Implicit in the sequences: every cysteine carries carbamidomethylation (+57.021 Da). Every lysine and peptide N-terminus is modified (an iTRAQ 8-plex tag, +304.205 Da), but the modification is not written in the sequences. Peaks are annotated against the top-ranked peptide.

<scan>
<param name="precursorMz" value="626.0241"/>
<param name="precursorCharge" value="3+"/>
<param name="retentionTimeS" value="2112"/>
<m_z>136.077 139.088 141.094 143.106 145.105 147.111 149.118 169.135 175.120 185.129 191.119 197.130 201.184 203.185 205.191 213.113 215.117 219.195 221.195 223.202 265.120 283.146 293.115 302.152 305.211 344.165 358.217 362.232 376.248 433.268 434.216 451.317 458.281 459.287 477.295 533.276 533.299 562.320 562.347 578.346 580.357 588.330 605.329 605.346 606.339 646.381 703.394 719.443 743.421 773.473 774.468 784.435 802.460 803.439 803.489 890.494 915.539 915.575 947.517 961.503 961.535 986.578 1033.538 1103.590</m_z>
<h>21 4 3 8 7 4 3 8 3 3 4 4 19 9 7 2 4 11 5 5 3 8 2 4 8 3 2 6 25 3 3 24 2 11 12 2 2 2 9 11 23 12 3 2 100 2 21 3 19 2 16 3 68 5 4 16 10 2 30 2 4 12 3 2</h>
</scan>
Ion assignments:
451.317	y1 +K
580.357	y2 +E
743.421	y3 +Y
890.494	y4 +F
961.535	y5 +A
376.248	b1 +A
477.295	b2 +T
606.339	b3 +E
703.394	b4 +P
802.460	b5 +V
915.539	b6 +I
986.578	b7 +A
562.347	y2-H2O
459.287	b2-H2O
588.330	b3-H2O
578.346	a3
774.468	a5
185.129	int IA
136.077	Imm-Y
305.211	intact tag
Possible identities:
  ATEPVIAFYEK	0.99
Calculated monoisotopic mass: 1875.0603 Da
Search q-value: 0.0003
Species: Felis catus
Observed mass: 1875.050 Da

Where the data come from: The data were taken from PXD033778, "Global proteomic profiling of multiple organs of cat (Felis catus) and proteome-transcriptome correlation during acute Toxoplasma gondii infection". The analysed material came from Felis catus. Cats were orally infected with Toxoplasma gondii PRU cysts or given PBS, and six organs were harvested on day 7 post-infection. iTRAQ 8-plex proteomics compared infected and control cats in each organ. Recorded for this sample: time: 7 days post-infection. The peptides come from proteins digested with trypsin. Instrument for these spectra: TripleTOF 5600.